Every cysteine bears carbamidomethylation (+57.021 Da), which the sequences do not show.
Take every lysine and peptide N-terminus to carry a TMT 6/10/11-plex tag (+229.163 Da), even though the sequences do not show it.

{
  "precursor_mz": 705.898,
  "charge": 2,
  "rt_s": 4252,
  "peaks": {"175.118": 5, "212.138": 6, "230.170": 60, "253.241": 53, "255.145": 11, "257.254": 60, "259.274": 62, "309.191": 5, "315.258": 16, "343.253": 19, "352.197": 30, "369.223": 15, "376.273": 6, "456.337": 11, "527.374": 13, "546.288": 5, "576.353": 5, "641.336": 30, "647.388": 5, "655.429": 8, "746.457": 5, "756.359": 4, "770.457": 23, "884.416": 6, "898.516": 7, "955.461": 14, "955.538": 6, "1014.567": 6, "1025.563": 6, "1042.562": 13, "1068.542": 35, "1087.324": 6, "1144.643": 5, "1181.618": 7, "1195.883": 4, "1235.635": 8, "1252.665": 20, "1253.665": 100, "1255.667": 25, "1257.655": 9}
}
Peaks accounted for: 175.118: y1+ | 230.170: whole tag | 255.145: y2-NH3+ | 315.258: a1+ | 343.253: b1+ | 352.197: y3-NH3+ | 369.223: y3+ | 456.337: b2+ | 527.374: b3+ | 641.336: y6+ | 655.429: b4+ | 756.359: y7+ | 770.457: b5+ | 884.416: y8+ | 898.516: b6+ | 955.461: y9+ | 955.538: b7+ | 1042.562: b8+ | 1068.542: y10+
Assignment: IIAQDQGSPPR (0.99)
Chemical formula: C58[13C]4H104N17[15N]O19 | Calculated mass: 1409.7830 Da | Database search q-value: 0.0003 | From protein: Cadherin domain-containing protein (MGAL_10B071601, A0A8B6GW69) | Location: 1232-1242 | Observed mass: 1409.781 Da

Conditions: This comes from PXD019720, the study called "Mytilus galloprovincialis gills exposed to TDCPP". The sample originates from Mytilus galloprovincialis. Sample conditions: run type: fraction series; material: gills; mixed conditions: control, solvent control (acetone) and TDCPP 10 µg/L at 7 and 28 days; extract: high pH reversed-phase peptide fraction; fraction: fraction 4. The digestion used trypsin. Source instrument: LTQ Orbitrap Elite.